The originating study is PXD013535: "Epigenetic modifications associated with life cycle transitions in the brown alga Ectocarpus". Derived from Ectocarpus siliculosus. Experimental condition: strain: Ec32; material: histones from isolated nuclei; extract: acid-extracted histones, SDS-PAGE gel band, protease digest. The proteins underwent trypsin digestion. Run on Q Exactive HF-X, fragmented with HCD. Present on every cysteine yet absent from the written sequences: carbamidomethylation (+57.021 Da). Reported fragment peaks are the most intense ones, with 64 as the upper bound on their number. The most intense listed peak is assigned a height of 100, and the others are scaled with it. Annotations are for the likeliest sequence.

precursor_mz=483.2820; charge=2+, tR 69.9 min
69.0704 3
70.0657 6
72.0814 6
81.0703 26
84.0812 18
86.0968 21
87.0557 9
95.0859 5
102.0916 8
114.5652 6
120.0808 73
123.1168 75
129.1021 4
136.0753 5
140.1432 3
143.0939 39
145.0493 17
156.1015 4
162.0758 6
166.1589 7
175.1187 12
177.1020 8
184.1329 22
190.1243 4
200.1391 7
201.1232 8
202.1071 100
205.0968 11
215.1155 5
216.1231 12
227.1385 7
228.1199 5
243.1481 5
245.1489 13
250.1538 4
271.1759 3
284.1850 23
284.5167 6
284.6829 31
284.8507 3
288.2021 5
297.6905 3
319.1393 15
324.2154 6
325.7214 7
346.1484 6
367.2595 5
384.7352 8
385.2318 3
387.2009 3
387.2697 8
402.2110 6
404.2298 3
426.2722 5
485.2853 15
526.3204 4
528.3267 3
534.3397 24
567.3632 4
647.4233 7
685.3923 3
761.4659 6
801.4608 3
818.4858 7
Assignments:
175.1187  y1
288.2021  y2
387.2697  y3
534.3397  y4
647.4233  y5
324.2154  y5^2+
761.4659  y6
818.4858  y7
205.0968  b2
319.1393  b3
271.1759  y2-NH3
801.4608  y7-NH3
177.1020  a2
72.0814  imm(V)
86.0968  imm(L/I)
87.0557  imm(N)
120.0808  imm(F)
Best candidate: FGNIFVLR 0.99
Mods: none | Molecular formula: C47H72N12O10 | Calculated mass: 964.5494 Da | Precursor error: +0.0 ppm | Explained intensity: 29% | Bonds covered: 7 of 7 | Protein: Spliceosomal protein sap, putative (Esi_0058_0037, D7G4R9) | Residues: 1091-1098 | Taxon: Ectocarpus siliculosus | Neutral mass: 964.549 Da